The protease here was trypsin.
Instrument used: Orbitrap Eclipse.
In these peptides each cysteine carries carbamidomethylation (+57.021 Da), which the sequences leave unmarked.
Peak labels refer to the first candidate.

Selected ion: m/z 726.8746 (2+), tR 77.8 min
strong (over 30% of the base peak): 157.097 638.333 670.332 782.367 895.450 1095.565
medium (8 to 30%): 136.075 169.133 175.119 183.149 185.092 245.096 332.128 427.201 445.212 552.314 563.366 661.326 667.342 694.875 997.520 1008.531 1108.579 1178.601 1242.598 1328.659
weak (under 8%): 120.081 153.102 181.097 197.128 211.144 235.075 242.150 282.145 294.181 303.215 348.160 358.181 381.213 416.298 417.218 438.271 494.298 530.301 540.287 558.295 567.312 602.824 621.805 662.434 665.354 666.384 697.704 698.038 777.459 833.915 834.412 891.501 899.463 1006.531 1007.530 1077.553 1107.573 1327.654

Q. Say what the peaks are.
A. 136.075 immonium Y, 175.119 y1+, 183.149 a2+, 211.144 b2+, 235.075 internal-M(+15.99)S, 245.096 internal-PM(+15.99), 294.181 b3-CH4SO+, 332.128 internal-PM(+15.99)S, 348.160 internal-M(+15.99)SI, 358.181 b3+, 417.218 a4+, 427.201 b4-H2O+, 445.212 b4+, 530.301 a5+, 540.287 b5-H2O+, 552.314 y4+, 558.295 b5+, 621.805 y10++, 638.333 y11-CH4SO++, 661.326 y11-H2O++, 667.342 y5+, 670.332 y11++, 694.875 precursor-CH4SO++, 782.367 y6+, 895.450 y7+, 1008.531 y8+, 1077.553 y9-H2O+, 1095.565 y9+, 1178.601 y10-CH4SO+, 1242.598 y10+

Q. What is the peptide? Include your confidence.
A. {"LPM(+15.99)SIIDDYTIR": 0.99}
Probable second peptide in the scan: SPPVLQEVGYTDNDVFIKR, 3+, precursor 726.38. Ions: 185.092 b2+, 282.145 b3+, 303.215 y2+, 381.213 b4+, 416.298 y3+, 494.298 b5+, 563.366 y4+, 662.434 y5+, 777.459 y6+, 891.501 y7+, 1006.531 y8+, 1107.573 y9+